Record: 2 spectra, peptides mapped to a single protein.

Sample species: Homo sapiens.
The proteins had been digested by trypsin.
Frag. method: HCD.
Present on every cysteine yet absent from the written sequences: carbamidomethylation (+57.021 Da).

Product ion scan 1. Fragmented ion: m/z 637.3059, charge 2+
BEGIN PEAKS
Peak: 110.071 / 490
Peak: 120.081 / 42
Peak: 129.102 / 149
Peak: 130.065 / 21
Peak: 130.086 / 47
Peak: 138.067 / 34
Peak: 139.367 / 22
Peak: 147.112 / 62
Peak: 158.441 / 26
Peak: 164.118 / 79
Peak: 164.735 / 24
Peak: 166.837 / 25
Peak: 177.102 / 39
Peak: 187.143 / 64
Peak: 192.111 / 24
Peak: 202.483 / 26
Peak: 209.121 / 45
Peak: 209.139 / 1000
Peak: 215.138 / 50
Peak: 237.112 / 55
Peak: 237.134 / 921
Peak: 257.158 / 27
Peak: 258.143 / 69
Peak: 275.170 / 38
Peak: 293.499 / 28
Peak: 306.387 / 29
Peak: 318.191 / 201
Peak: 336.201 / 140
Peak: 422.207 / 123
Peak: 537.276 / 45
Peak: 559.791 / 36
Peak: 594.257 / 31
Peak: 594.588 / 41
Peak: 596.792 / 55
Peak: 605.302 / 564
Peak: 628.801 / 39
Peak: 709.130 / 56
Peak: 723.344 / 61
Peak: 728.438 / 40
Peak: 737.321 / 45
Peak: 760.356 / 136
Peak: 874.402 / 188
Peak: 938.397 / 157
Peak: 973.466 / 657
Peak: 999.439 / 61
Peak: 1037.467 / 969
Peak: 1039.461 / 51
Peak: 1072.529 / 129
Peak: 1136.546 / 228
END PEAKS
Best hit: HVVNSWEM(ox)QK, 99%
Fragment matches: 209.139 a2; 1037.467 y8; 237.134 b2; 973.466 y8-CH4SO; 605.302 parent-CH4SO 2+; 110.071 H immonium; 1136.546 y9; 318.191 b3-H2O; 874.402 y7-CH4SO; 938.397 y7; 129.102 y1-H2O; 336.201 b3; 760.356 y6-CH4SO; 422.207 y3; 258.143 y2-NH3; 147.112 y1; 723.344 b6; 999.439 b8; 130.086 y1-NH3; 537.276 b5; 737.321 y5; 275.170 y2; 257.158 y2-H2O

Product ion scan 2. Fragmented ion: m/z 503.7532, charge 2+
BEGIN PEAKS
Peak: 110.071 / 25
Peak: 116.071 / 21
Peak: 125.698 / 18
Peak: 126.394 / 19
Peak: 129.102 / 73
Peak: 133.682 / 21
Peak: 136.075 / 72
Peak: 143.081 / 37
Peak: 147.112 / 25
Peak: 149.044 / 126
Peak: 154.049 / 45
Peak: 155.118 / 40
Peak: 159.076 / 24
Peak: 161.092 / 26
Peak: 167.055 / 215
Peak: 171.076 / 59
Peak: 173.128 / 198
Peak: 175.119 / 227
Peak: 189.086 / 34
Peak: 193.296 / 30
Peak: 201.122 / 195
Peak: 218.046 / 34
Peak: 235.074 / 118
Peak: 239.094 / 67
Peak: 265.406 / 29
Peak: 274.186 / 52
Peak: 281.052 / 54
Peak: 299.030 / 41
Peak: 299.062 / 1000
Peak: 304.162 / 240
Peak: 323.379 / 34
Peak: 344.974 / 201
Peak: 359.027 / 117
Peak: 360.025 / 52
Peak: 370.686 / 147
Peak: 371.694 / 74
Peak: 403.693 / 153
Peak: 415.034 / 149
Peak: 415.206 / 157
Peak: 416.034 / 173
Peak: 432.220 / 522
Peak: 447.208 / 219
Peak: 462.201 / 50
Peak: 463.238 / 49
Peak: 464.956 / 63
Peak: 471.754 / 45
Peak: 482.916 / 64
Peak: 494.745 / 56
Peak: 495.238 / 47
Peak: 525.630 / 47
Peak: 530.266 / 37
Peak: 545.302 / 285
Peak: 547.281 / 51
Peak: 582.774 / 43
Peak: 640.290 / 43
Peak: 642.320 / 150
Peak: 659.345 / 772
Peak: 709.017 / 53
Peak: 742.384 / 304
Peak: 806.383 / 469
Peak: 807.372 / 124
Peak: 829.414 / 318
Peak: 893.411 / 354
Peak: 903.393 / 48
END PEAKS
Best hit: LSM(ox)NLQER, 99%
Fragment matches: 659.345 y5; 432.220 y3; 806.383 y6; 893.411 y7; 829.414 y7-CH4SO; 742.384 y6-CH4SO; 545.302 y4; 304.162 y2; 175.119 y1; 447.208 y7 2+; 173.128 a2; 201.122 b2; 403.693 y6 2+; 642.320 y5-NH3; 235.074 int. SM(ox); 371.694 y6-CH4SO 2+; 494.745 parent-H2O 2+; 462.201 b4; 495.238 parent-NH3 2+; 471.754 parent-CH4SO 2+

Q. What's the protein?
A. Trichoplein keratin filament-binding protein (TCHP, Q9BT92).

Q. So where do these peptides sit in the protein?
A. LSMNLQER (107-114), HVVNSWEMQK (161-170).

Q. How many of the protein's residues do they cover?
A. Sequence coverage is 4% (18 of 498 residues).